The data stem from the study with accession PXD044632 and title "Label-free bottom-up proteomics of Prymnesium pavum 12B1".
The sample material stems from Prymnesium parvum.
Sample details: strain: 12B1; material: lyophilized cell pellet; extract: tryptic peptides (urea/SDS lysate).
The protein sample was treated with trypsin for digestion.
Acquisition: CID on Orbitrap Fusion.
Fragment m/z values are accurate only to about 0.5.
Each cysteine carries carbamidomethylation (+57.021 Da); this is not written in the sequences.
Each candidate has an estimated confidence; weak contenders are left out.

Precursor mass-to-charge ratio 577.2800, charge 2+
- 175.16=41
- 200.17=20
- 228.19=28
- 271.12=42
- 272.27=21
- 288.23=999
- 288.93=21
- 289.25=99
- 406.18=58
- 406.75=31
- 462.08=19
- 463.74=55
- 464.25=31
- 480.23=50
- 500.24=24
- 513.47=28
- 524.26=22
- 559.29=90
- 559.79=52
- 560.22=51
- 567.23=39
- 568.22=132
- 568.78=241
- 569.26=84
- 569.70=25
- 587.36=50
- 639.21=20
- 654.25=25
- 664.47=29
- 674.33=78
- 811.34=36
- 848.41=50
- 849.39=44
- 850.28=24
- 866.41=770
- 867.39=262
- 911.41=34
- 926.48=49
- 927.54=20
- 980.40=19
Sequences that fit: {"NLDHSSPDIR": "99%"}
Modified residues: none
Formula: C47H76N16O18
Monoisotopic mass: 1152.5523 Da
Error: -6.0 ppm
Explained intensity: 74%
Bonds covered: 7 of 9
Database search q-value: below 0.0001
Neutral mass: 1152.545 Da
Order not shown by the fragments: N1-L2, P7-D8
Matched peaks: 175.16 = y1, 200.17 = a2, 228.19 = b2, 271.12 = y2-NH3, 288.23 = y2, 406.18 = y7²⁺, 463.74 = y8²⁺, 480.23 = b4, 500.24 = y4, 567.23 = b5, 568.22 = prec-H2O²⁺, 587.36 = y5, 654.25 = b6, 674.33 = y6, 811.34 = y7, 848.41 = b8-H2O, 866.41 = b8, 867.39 = b8 iso1, 926.48 = y8, 927.54 = y8 iso1